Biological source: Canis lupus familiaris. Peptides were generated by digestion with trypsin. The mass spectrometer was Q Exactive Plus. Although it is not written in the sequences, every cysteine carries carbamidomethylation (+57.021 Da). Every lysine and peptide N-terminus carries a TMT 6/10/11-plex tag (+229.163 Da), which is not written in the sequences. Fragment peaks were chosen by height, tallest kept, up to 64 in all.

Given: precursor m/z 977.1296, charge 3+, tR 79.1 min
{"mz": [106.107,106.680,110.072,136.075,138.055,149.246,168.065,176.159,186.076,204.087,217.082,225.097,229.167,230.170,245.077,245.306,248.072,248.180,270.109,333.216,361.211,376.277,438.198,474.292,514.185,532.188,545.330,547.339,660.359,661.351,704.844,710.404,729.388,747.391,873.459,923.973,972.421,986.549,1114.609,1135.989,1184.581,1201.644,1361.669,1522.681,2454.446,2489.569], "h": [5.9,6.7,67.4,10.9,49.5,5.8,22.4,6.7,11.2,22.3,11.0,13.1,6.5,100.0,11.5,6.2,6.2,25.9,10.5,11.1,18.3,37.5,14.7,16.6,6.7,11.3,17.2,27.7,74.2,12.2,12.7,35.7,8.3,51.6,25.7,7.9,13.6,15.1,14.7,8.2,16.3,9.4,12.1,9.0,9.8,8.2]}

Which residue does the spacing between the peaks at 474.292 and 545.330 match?
The gap amounts to 71.038; the matching residue is alanine (A) at residue mass 71.037.

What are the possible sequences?
MLADSPPQDHSCCSGALYYGNK
Est. probability: 99%

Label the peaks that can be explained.
110.072 = immonium H, 136.075 = immonium Y, 225.097 = internal-HS, 230.170 = cleaved tag, 333.216 = a1+, 361.211 = b1+, 376.277 = y1+, 438.198 = internal-PPQD, 474.292 = b2+, 545.330 = b3+, 547.339 = y3+, 660.359 = b4+, 704.844 = b11++, 710.404 = y4+, 729.388 = b5-H2O+, 747.391 = b5+, 873.459 = y5+, 972.421 = b16++, 986.549 = y6+, 1114.609 = y8+, 1184.581 = b9+, 1201.644 = y9+, 1361.669 = y10+